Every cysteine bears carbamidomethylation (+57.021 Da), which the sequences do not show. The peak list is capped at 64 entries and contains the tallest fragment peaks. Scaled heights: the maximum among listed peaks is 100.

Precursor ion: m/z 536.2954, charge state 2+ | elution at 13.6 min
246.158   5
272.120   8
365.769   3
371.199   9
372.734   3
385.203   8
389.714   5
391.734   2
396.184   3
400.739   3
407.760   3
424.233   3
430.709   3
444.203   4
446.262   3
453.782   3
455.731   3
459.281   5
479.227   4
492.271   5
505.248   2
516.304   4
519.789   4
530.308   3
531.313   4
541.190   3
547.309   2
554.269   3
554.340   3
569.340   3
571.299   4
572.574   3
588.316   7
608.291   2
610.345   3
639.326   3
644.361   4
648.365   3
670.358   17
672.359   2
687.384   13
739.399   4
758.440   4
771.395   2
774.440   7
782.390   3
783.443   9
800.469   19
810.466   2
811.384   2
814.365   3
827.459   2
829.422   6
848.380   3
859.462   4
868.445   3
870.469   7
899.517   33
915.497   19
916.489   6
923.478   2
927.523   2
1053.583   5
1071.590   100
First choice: GDVIVEAGRR (good, 90%)
Mass error: -6.5 ppm
Bonds covered: 5 of 9
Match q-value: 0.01
Assignments:
246.158   5 unassigned
272.120   8 b(3)
365.769   3 unassigned
371.199   9 unassigned
372.734   3 unassigned
385.203   8 b(4)
389.714   5 unassigned
391.734   2 y(7)-18^2+
396.184   3 unassigned
400.739   3 y(7)^2+
407.760   3 unassigned
424.233   3 unassigned
430.709   3 unassigned
444.203   4 unassigned
446.262   3 unassigned
453.782   3 unassigned
455.731   3 unassigned
459.281   5 y(4)
479.227   4 unassigned
492.271   5 unassigned
505.248   2 unassigned
516.304   4 unassigned
519.789   4 unassigned
530.308   3 unassigned
531.313   4 unassigned
541.190   3 unassigned
547.309   2 unassigned
554.269   3 unassigned
554.340   3 unassigned
569.340   3 unassigned
571.299   4 y(5)-17
572.574   3 unassigned
588.316   7 y(5)
608.291   2 unassigned
610.345   3 unassigned
639.326   3 unassigned
644.361   4 unassigned
648.365   3 unassigned
670.358   17 y(6)-17
672.359   2 unassigned
687.384   13 y(6)
739.399   4 unassigned
758.440   4 unassigned
771.395   2 unassigned
774.440   7 unassigned
782.390   3 unassigned
783.443   9 y(7)-17
800.469   19 y(7)
810.466   2 unassigned
811.384   2 unassigned
814.365   3 unassigned
827.459   2 unassigned
829.422   6 unassigned
848.380   3 unassigned
859.462   4 unassigned
868.445   3 unassigned
870.469   7 unassigned
899.517   33 y(8)
915.497   19 unassigned
916.489   6 unassigned
923.478   2 unassigned
927.523   2 unassigned
1053.583   5 unassigned
1071.590   100 unassigned

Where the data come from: Proteins were proteolysed with trypsin. MS used: timsTOF Pro.